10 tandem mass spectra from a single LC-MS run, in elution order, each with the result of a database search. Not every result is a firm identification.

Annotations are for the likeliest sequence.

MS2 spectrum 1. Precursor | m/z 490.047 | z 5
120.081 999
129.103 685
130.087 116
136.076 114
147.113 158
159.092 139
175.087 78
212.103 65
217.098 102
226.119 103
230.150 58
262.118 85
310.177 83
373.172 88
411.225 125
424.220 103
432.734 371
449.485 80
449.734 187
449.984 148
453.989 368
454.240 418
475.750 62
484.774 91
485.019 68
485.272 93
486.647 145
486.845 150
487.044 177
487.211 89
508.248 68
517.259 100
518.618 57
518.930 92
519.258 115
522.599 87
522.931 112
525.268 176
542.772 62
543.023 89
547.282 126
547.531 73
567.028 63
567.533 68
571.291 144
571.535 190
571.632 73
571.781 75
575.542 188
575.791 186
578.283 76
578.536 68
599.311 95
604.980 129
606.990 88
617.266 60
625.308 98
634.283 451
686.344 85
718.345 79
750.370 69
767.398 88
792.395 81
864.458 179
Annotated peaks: 147.113 [y1 +K], 310.177 [y2 +Y], 411.225 [y3 +T], 525.268 [y4 +N], 767.398 [y6 +NK], 864.458 [y7 +P], 432.734 [y7(2+)], 599.311 [y9(2+) +FW], 792.395 [y12(2+) +EEK], 571.291 [y13(3+) +K], 604.980 [y14(3+) +T], 686.344 [y16(3+) +ED], 262.118 [b2 +FN], 519.258 [b4 +KE], 634.283 [b5 +D], 625.308 [b10(2+)], 129.103 [y1-18], 130.087 [y1-17], 508.248 [y4-17], 750.370 [y6-17], 424.220 [y7-17(2+)], 517.259 [y8-17(2+)], 617.266 [b5-17], 486.647 [p-17(5+)], 212.103 [int. PN], 230.150 [int. TK], 373.172 [int. KED], 454.240 [int. PNKN], 120.081 [immonium F], 136.076 [immonium Y], 159.092 [immonium W], 486.845 [p-17(5+) M+1], 487.044 [p-17(5+) M+2]
Leading candidate: FNKEDTKEEKFWPNKNTYK 99%

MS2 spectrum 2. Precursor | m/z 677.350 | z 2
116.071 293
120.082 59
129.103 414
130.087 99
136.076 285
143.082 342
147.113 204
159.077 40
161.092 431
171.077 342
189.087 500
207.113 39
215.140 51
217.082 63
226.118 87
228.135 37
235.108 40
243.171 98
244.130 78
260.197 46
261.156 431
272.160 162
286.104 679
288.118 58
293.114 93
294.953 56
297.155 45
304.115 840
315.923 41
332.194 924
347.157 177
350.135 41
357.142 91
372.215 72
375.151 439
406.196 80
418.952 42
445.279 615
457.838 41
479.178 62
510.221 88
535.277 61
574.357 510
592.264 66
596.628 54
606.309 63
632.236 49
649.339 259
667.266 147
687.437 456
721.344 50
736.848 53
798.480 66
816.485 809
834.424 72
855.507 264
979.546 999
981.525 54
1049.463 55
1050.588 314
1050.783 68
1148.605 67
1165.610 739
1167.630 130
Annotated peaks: 147.113 [y1 +K], 574.357 [y5], 687.437 [y6 +L], 816.485 [y7 +E], 979.546 [y8 +Y], 1050.588 [y9 +A], 1165.610 [y10 +D], 189.087 [b2 +ST], 304.115 [b3 +D], 375.151 [b4 +A], 667.266 [b6 +YE], 129.103 [y1-18], 130.087 [y1-17], 244.130 [y2-18], 798.480 [y7-18], 171.077 [b2-18], 286.104 [b3-18], 357.142 [b4-18], 161.092 [a2], 347.157 [a4], 207.113 [int. AY-28], 217.082 [int. TD], 235.108 [int. AY], 288.118 [int. TDA], 293.114 [int. YE], 350.135 [int. DAY], 406.196 [int. YEL], 479.178 [int. DAYE], 136.076 [immonium Y]
Leading candidate: STDAYELKIAN(+0.98)K 99%

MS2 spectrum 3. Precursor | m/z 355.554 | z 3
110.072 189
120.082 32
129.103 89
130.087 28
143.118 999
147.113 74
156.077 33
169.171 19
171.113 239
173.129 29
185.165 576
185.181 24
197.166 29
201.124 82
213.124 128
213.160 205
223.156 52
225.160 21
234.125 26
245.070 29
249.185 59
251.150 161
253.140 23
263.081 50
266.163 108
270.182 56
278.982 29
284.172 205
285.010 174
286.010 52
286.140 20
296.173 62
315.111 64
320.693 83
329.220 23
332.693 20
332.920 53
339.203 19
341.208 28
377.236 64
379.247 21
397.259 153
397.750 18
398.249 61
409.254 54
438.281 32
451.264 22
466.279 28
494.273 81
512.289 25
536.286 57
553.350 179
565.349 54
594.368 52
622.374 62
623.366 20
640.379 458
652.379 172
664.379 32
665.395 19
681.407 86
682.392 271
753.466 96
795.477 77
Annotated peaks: 147.113 [y1 +K], 284.172 [y2 +H], 397.259 [y3 +L], 553.350 [y5 +GV], 640.379 [y6 +S], 320.693 [y6(2+)], 753.466 [y7 +L], 377.236 [y7(2+)], 213.124 [b2 +(+42.01)-GL], 129.103 [y1-18], 130.087 [y1-17], 266.163 [y2-18], 379.247 [y3-18], 622.374 [y6-18], 270.182 [int. GVL], 110.072 [immonium H]
Leading candidate: (+42.01)-GLVLSGVLHK 99%

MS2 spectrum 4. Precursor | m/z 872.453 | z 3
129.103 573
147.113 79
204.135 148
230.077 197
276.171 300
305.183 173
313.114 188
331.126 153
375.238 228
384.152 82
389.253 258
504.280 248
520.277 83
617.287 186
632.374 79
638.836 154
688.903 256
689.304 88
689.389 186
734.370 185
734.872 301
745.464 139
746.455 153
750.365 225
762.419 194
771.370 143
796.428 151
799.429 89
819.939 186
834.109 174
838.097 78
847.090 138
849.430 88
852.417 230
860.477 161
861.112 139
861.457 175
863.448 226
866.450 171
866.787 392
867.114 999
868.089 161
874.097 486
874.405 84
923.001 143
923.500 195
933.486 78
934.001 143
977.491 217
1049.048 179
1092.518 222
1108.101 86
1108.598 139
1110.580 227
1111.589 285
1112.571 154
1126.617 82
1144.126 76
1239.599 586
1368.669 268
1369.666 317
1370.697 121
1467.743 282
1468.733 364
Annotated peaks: 147.113 [y1 +K], 204.135 [y2 +G], 305.183 [y3 +T], 520.277 [y5 +NT], 750.365 [y7 +TE], 849.430 [y8 +V], 977.491 [y9 +Q], 1092.518 [y10 +D], 1239.599 [y11 +F], 923.001 [y16(2+)], 834.109 [y22(3+)], 230.077 [b2 +DN], 331.126 [b3 +T], 771.370 [b7], 1126.617 [b10 +KKV], 762.419 [b13(2+) +LHF], 819.939 [b14(2+) +D], 933.486 [b16(2+) +QV], 129.103 [y1-18], 313.114 [b3-18], 384.152 [b4-18], 1108.598 [b10-18], 866.450 [p-18(3+)], 866.787 [p-17(3+)], 867.114 [p-17(3+) M+1], 923.500 [y16(2+) M+1]
Leading candidate: DNTAQQIKKVLHFDQVTENTTGK 99%

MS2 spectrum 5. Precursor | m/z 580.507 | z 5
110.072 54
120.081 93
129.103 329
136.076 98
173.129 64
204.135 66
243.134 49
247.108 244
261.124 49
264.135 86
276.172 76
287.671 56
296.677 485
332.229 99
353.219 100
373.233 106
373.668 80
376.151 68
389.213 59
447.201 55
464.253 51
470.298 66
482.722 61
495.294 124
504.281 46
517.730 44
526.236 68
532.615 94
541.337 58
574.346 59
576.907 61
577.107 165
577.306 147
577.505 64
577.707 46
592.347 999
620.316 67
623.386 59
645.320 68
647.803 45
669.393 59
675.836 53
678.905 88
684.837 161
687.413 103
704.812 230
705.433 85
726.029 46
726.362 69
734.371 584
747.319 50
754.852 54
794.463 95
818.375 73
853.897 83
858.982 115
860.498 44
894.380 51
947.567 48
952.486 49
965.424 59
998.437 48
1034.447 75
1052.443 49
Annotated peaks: 204.135 [y2 +GK], 332.229 [y3 +K], 495.294 [y4 +Y], 592.347 [y5 +P], 296.677 [y5(2+)], 705.433 [y6 +I], 353.219 [y6(2+)], 947.567 [y8 +LE], 623.386 [y11(2+) +AKV], 687.413 [y12(2+) +Q], 794.463 [y14(2+) +DV], 858.982 [y15(2+) +E], 129.103 [y1-18], 678.905 [y12-17(2+)], 376.151 [b3-17], 747.319 [b6-17], 373.668 [b6-18(2+)], 894.380 [b7-17], 447.201 [b7-18(2+)], 965.424 [b8-17], 482.722 [b8-18(2+)], 1052.443 [b9-17], 526.236 [b9-18(2+)], 704.812 [b12-18(2+)], 818.375 [b14-18(2+)], 853.897 [b15-18(2+)], 264.135 [a2], 576.907 [p-18(5+)], 577.107 [p-17(5+)], 243.134 [int. LE], 261.124 [int. PY], 470.298 [int. KVLE], 110.072 [immonium H], 120.081 [immonium F], 136.076 [immonium Y], 577.306 [p-17(5+) M+1], 577.505 [p-17(5+) M+2], 577.707 [p-17(5+) M+3]
Leading candidate: QYTSFHFASLEDVQAKVLEIPYKGK 90%

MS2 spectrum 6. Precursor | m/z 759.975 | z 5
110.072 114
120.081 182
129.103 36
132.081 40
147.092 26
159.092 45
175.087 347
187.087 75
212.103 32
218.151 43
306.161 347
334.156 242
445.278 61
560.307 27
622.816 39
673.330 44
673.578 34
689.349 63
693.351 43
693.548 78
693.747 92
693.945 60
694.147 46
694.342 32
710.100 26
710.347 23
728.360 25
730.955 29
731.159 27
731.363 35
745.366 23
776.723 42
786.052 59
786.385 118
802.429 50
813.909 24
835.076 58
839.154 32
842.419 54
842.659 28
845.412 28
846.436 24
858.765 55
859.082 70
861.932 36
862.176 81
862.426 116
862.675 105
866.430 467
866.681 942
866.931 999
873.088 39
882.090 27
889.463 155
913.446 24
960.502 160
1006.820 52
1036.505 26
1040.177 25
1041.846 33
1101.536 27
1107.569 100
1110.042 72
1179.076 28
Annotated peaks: 218.151 [y2 +AK], 445.278 [y4 +VQ], 560.307 [y5 +D], 689.349 [y6 +E], 802.429 [y7 +L], 889.463 [y8 +S], 960.502 [y9 +A], 1107.569 [y10 +F], 622.816 [y11(2+) +H], 873.088 [y22(3+)], 1041.846 [y26(3+)], 693.351 [y29(5+) +PNK], 334.156 [b2 +FW], 1036.505 [b25(3+)], 129.103 [y1-18], 731.363 [y13-17(2+)], 306.161 [a2], 110.072 [immonium H], 120.081 [immonium F], 159.092 [immonium W], 693.548 [y29(5+) M+1], 693.747 [y29(5+) M+2], 693.945 [y29(5+) M+3]
Leading candidate: FWPNKNTYKSIQMMRQYTSFHFASLEDVQAK 90%

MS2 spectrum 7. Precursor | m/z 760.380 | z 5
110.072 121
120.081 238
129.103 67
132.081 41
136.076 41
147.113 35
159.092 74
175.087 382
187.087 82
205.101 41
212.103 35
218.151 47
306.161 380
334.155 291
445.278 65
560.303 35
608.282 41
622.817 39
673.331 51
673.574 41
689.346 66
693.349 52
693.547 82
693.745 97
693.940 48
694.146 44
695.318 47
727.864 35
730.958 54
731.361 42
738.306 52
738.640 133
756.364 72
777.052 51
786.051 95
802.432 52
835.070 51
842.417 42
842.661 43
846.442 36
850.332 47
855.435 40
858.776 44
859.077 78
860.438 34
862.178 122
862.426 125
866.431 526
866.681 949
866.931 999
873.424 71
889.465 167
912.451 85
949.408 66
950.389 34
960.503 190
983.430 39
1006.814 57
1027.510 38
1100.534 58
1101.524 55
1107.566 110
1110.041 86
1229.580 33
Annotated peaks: 147.113 [y1 +K], 218.151 [y2 +A], 445.278 [y4 +VQ], 560.303 [y5 +D], 689.346 [y6 +E], 802.432 [y7 +L], 693.745 [y29(5+)], 334.155 [b2 +FW], 129.103 [y1-18], 306.161 [a2], 120.081 [immonium F], 136.076 [immonium Y], 159.092 [immonium W], 693.940 [y29(5+) M+1], 694.146 [y29(5+) M+2]
Leading candidate: FWPNKNTYKSVQMMRQYNSFNFALLEDVQAK 60%; anything else 40%

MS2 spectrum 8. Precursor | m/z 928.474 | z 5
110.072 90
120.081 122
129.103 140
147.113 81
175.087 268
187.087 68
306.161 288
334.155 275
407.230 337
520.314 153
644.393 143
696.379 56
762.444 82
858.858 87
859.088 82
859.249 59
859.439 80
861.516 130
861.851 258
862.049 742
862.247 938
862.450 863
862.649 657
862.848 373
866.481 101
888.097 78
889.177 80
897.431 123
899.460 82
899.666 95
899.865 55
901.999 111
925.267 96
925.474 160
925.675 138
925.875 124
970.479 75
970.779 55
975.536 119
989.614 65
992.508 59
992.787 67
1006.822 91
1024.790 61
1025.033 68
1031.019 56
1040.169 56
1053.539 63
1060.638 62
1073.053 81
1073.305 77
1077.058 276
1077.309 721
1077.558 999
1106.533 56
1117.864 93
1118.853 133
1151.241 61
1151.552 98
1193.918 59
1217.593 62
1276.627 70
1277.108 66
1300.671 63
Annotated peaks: 147.113 [y1 +K], 407.230 [y3 +PY], 520.314 [y4 +I], 762.444 [y6 +LE], 861.516 [y7 +V], 989.614 [y8 +K], 1060.638 [y9 +A], 644.393 [y11(2+) +VQ], 866.481 [y15(2+)], 901.999 [y16(2+) +A], 975.536 [y17(2+) +F], 696.379 [y18(3+) +H], 862.450 [y22(3+)], 861.851 [y36(5+)], 334.155 [b2 +FW], 1276.627 [b20(2+)], 1117.864 [b27(3+)], 129.103 [y1-18], 306.161 [a2], 110.072 [immonium H], 120.081 [immonium F], 862.049 [y36(5+) M+1], 862.247 [y36(5+) M+2]
Leading candidate: FWPNKNTYKSIQMMRQYTSFHFASLEDVQAKVLEIPYK 90%

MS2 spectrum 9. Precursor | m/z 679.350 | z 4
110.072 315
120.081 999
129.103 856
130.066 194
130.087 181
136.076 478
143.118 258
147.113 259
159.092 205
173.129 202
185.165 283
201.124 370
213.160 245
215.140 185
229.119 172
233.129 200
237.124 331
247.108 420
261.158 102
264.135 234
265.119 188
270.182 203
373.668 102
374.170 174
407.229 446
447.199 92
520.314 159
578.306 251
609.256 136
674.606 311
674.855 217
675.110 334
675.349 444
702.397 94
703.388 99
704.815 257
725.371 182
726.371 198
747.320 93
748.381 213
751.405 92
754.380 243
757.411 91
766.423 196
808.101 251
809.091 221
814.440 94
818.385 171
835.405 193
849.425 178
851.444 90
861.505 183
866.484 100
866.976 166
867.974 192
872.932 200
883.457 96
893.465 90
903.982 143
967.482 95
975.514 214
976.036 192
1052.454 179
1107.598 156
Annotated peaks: 147.113 [y1 +K], 407.229 [y3 +PY], 520.314 [y4 +I], 861.505 [y7 +VLE], 702.397 [y12(2+)], 866.976 [y15(2+) +SLE], 976.036 [y17(2+) +FA], 129.103 [y1-18], 130.087 [y1-17], 814.440 [y14-18(2+)], 747.320 [b6-17], 373.668 [b6-18(2+)], 447.199 [b7-18(2+)], 1052.454 [b9-17], 704.815 [b12-18(2+)], 264.135 [a2], 674.855 [p-18(4+)], 110.072 [immonium H], 120.081 [immonium F], 136.076 [immonium Y], 675.110 [p-18(4+) M+1]
Leading candidate: QYTSFHFASLEDVQ(+0.98)AKVLEIPYK 45%; Q(+0.98)YTSFHFASLEDVQAKVLEIPYK 30%; QYTSFHFASLEDVQAKVLEIPYK at M+1 15%

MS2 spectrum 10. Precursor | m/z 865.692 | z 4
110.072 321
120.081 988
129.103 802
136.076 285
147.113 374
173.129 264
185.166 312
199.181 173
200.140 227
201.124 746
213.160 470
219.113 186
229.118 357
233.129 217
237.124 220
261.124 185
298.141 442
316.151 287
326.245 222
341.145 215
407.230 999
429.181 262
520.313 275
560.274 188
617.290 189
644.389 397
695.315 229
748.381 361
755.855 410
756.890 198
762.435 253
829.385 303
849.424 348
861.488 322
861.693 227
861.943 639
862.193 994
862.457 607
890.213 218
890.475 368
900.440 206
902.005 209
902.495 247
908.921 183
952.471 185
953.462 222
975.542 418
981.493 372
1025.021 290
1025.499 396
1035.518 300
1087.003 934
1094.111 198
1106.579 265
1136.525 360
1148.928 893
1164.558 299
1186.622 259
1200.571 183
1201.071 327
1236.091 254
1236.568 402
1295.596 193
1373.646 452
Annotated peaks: 147.113 [y1 +K], 407.230 [y3 +PY], 520.313 [y4 +I], 762.435 [y6 +LE], 644.389 [y11(2+)], 902.005 [y16(2+)], 975.542 [y17(2+) +F], 862.457 [y22(3+)], 201.124 [b2 +SI], 1373.646 [b11], 755.855 [b12(2+) +H], 829.385 [b13(2+) +F], 1087.003 [b18(2+)], 1136.525 [b19(2+) +V], 1200.571 [b20(2+) +Q], 1236.091 [b21(2+) +A], 129.103 [y1-18], 173.129 [a2], 110.072 [immonium H], 120.081 [immonium F], 136.076 [immonium Y], 1201.071 [b20(2+) M+1]
Leading candidate: SIQMMRQYTSFHFASLEDVQAKVLEIPYK 90%

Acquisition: Organism: Homo sapiens. Peptides were produced with trypsin as the protease. Peptides were fragmented with HCD.